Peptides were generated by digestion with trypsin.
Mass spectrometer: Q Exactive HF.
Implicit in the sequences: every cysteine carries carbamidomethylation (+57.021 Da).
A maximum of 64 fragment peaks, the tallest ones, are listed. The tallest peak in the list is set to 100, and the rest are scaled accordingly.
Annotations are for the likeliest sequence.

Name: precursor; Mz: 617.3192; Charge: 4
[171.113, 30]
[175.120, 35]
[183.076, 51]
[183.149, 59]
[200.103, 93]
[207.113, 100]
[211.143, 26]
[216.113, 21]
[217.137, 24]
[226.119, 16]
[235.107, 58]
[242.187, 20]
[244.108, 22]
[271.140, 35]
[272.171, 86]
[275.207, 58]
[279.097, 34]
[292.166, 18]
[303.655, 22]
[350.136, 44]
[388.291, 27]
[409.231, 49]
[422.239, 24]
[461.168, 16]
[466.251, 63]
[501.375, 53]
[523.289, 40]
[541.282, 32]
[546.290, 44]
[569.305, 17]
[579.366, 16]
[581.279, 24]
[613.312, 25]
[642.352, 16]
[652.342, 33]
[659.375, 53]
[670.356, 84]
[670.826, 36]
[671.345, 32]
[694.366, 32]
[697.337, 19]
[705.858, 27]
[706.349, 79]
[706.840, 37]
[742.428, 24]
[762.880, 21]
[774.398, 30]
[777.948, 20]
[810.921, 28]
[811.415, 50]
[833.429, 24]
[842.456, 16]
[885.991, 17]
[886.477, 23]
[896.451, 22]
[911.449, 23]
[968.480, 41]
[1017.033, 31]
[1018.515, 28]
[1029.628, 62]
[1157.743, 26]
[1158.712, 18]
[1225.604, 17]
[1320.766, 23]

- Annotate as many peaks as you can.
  {"y2 +KK": 275.21, "y3 +I": 388.29, "y4 +L": 501.38, "y9": 1029.63, "y10²⁺ +K": 579.37, "y12²⁺ +YY": 742.43, "y13²⁺ +A": 777.95, "y15²⁺ +SE": 885.99, "y17²⁺ +DF": 1017.03, "b2 +AQ": 200.10, "b3 +A": 271.14, "b2-NH3": 183.08, "int AYD": 350.14}

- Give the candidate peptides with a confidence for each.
  AQAYDFSEAYYKTENAILIKK
ID confidence: 0.99

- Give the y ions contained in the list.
  y2, y3, y4, y9, y10, y12, y13, y15 and y17.